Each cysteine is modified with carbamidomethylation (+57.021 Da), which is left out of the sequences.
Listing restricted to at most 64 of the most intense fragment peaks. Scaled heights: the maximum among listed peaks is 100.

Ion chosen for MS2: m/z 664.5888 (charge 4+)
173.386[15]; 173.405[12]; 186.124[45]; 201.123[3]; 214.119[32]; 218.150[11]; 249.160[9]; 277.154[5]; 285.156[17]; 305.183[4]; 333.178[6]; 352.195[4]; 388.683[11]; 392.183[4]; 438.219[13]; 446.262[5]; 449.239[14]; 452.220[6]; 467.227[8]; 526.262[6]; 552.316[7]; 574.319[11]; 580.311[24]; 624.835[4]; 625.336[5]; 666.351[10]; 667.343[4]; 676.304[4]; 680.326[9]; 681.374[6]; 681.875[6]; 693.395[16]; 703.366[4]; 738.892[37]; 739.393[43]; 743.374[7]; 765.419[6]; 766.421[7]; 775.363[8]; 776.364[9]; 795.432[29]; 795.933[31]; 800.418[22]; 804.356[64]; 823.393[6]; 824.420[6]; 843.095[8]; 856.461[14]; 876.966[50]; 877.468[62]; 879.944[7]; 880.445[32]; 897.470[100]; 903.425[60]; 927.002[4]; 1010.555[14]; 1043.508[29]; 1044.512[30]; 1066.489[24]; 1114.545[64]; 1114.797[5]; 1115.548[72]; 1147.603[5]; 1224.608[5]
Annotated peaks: 201.12 is y2-NH3, 218.15 is y2, 249.16 is int(YL-CO), 277.15 is int(YL), 333.18 is y3, 392.18 is int(YLD), 446.26 is y4, 449.24 is y8^2, 452.22 is b9^2, 467.23 is int(DLTH), 526.26 is b6, 574.32 is y5, 624.84 is y11^2, 625.34 is y11^2 isotope, 680.33 is int(PPEQID), 681.37 is y12^2, 681.88 is y12^2 isotope, 703.37 is y6, 738.89 is y13^2, 739.39 is y13^2 isotope, 776.36 is a8, 795.43 is y14^2, 795.93 is y14^2 isotope, 800.42 is y7, 804.36 is b8, 823.39 is b15^2, 843.10 is y22^3, 876.97 is y15^2, 877.47 is y15^2 isotope, 879.94 is b16^2, 880.45 is y8-NH3, 897.47 is y8, 903.43 is b9, 1010.56 is y9, 1066.49 is b10, 1147.60 is y10
Proposed sequence: GAGPDKDYVYLDLTHLPPEQIDAK 99%
Molecular formula: C120H183N29O39
Calculated mass: 2654.3228 Da
Precursor mass error: +1.2 ppm
Share of listed intensity explained: 61%
Protein: Succinate dehydrogenase flavoprotein subunit (sdhA, A0A0D8FVX5)
Location: 304-327
Precursor neutral mass: 2654.326 Da

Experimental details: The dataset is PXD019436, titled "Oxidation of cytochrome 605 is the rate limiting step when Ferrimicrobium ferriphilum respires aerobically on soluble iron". Species of origin: Ferrimicrobium acidiphilum DSM 19497. Recorded for this sample: run type: fraction series; strain: DSM 19497; material: cells; fraction: basic reverse phase fraction 08. The sample was digested using trypsin. Instrument: Orbitrap Fusion, HCD.